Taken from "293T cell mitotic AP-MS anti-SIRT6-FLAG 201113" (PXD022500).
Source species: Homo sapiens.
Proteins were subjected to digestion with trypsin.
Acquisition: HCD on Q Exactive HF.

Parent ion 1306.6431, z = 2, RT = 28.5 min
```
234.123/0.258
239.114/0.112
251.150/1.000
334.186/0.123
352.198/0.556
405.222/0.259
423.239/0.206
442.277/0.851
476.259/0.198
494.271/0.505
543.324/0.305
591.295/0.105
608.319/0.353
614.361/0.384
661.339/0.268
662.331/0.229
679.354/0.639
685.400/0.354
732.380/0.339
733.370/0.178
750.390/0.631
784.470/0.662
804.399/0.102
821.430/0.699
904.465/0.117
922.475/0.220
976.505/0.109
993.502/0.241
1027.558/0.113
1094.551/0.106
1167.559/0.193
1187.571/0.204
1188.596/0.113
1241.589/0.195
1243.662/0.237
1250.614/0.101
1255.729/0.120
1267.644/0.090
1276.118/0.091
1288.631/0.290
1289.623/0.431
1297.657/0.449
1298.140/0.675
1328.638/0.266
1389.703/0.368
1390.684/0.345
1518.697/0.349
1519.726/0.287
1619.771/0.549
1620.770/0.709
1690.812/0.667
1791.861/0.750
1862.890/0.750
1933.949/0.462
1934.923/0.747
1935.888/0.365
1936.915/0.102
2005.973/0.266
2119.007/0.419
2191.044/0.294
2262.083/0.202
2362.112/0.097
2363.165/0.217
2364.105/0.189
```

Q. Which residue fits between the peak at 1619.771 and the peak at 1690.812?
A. The residue matching the gap of 71.041 is alanine (A), residue mass 71.037.

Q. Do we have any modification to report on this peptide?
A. Yes. Present: carbamidomethylation on C16.

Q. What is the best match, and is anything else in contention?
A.
1) LHTAANAAATATETTC(+57.02)QDVAATPVAR - firm, 99%

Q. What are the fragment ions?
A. 239.114 int HT; 251.150 b2; 334.186 b3-H2O; 352.198 b3; 405.222 b4-H2O; 423.239 b4; 442.277 y4; 476.259 b5-H2O; 494.271 b5; 543.324 y5; 591.295 b6-NH3; 608.319 b6; 614.361 y6; 661.339 b7-H2O; 662.331 b7-NH3; 679.354 b7; 685.400 y7; 732.380 b8-H2O; 733.370 b8-NH3; 750.390 b8; 784.470 y8; 804.399 b9-NH3; 821.430 b9; 904.465 b10-H2O; 922.475 b10; 993.502 b11; 1027.558 y10; 1094.551 b12; 1187.571 y11; 1241.589 y25-NH3²⁺; 1288.631 y12; 1289.623 y12 isotope; 1297.657 precursor-H2O²⁺; 1298.140 precursor-NH3²⁺; 1619.771 y15; 1620.770 y15 isotope; 1690.812 y16; 1791.861 y17; 1862.890 y18; 1933.949 y19; 2119.007 y21; 2362.112 y24

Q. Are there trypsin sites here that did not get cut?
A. It has none.

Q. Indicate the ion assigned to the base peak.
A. The peak at m/z 251.150 comes from b2, that is, the first 2 residues (LH), charge 1+.

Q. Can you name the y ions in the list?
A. y4, y5, y6, y7, y8, y10, y11, y12, y15, y16, y17, y18, y19, y21 and y24.